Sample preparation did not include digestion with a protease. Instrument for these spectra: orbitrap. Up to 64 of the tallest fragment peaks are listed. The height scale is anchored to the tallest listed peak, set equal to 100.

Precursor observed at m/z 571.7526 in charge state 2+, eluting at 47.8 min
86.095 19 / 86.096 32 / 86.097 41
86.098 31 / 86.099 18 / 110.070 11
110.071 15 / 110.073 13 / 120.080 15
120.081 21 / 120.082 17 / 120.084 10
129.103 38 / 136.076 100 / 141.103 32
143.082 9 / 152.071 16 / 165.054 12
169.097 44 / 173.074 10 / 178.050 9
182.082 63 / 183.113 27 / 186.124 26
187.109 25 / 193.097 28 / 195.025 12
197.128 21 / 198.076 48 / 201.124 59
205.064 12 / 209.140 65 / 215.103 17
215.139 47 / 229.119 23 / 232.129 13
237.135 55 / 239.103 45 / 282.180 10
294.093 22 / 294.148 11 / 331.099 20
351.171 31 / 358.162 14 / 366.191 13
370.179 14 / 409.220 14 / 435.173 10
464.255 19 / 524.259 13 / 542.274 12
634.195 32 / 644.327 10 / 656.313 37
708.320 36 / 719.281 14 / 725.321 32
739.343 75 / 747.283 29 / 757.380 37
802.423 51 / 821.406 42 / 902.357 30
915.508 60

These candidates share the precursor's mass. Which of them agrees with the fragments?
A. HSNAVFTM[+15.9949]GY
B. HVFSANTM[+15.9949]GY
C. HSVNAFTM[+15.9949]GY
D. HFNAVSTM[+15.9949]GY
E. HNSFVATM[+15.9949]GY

The answer is B, HVFSANTM[+15.9949]GY. Matched b and y ions: 3 for A, 5 for B, 3 for C, 3 for D and 3 for E.

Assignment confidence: very strong
Peaks accounted for:
| m/z | ion |
|---|---|
| 136.08 | immonium Y |
| 209.14 | a2 |
| 182.08 | y1 |
| 237.14 | b2 |
| 239.10 | y2 |
| 656.31 | b6 |
| 120.08 | immonium F |
| 110.07 | immonium H |
| 370.18 | b7-H2O++ |
| 524.26 | b5-H2O |
| 366.19 | b3-H2O |
| 542.27 | b5 |